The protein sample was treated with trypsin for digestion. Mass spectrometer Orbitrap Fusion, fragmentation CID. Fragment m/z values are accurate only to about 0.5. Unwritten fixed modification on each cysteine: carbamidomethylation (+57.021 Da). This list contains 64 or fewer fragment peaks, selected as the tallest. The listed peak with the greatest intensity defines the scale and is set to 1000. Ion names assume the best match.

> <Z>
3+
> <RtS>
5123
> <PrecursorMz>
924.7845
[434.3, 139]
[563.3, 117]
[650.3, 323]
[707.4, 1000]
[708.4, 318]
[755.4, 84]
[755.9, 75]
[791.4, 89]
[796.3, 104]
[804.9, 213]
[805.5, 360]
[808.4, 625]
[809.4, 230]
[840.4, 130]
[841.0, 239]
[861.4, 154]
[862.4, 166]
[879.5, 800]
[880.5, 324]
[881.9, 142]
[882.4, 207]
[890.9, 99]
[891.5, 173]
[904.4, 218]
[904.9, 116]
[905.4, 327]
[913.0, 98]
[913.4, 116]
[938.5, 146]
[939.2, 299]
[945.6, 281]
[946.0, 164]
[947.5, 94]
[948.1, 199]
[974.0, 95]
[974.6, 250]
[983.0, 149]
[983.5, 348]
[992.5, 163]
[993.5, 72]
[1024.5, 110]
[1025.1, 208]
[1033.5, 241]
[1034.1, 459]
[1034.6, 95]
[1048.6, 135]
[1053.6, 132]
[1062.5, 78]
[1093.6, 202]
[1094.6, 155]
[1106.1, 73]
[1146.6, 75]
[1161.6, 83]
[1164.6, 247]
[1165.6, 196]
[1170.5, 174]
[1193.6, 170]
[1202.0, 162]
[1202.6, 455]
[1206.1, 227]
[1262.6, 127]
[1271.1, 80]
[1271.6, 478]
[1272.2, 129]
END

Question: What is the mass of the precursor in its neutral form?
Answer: 2771.332 Da, obtained as 3 × (m/z − 1.00728).

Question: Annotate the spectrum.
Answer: 434.3 [y4]; 563.3 [y5]; 650.3 [y6]; 707.4 [y7]; 708.4 [y7 isotope]; 755.4 [b14++]; 791.4 [y8-NH3]; 804.9 [b15++]; 808.4 [y8]; 809.4 [y8 isotope]; 840.4 [b16++]; 861.4 [y9-H2O]; 879.5 [y9]; 880.5 [y9 isotope]; 881.9 [b17-H2O++]; 890.9 [b17++]; 938.5 [b18-H2O++]; 945.6 [y18++]; 947.5 [b18++]; 983.0 [b19++]; 992.5 [y10]; 993.5 [y10 isotope]; 1024.5 [b20-H2O++]; 1033.5 [b20++]; 1062.5 [b21++]; 1093.6 [y11]; 1094.6 [y11 isotope]; 1106.1 [b22++]; 1146.6 [y12-H2O]; 1164.6 [y12]; 1165.6 [y12 isotope]; 1170.5 [b23++]; 1202.0 [y23++]; 1271.6 [b25++]

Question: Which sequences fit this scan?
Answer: AVAQPVSDDRDIQNVATIATGSEAMGR (prob. 99%)